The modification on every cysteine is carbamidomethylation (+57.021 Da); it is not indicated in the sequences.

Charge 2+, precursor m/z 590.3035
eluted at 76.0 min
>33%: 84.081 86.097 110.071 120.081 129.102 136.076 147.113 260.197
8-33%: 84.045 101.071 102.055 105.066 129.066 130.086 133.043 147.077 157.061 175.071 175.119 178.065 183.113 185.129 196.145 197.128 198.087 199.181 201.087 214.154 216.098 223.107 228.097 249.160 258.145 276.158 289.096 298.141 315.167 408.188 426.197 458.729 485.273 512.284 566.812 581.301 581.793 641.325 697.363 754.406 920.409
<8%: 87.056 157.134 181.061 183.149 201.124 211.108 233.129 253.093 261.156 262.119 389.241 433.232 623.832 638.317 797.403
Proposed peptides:
* (-17.03)-QVSQIEHDLK: secure
PTMs: cyclisation to pyroglutamate on the N-terminus
Chemical formula: C51H82N14O18
Error: -0.6 ppm
Backbone bonds with an ion: 7 of 9
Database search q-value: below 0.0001
Source protein: V-type proton ATPase subunit C (NEMVEDRAFT_v1g160000, A7RL79)
Location: 125-134
Observed mass: 1178.592 Da
Residues whose order the peaks leave open: Q1-V2, H7-D8
Peak annotations: 84.045 is a1, 84.081 is K-NH3 immonium, 86.097 is L/I immonium, 101.071 is Q immonium, 102.055 is E immonium, 110.071 is H immonium, 129.102 is y1-H2O, 130.086 is y1-NH3, 147.113 is y1, 183.113 is a2, 211.108 is b2, 260.197 is y2, 298.141 is b3, 315.167 is int. VSQ, 408.188 is b4-H2O, 426.197 is b4, 512.284 is y4, 581.301 is parent-H2O^2+, 581.793 is parent-NH3^2+, 641.325 is y5, 754.406 is y6, 920.409 is b8

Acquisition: Source species: Nematostella vectensis. For digestion, trypsin was used. The mass spectrometer used was Q Exactive, with HCD as the fragmentation method.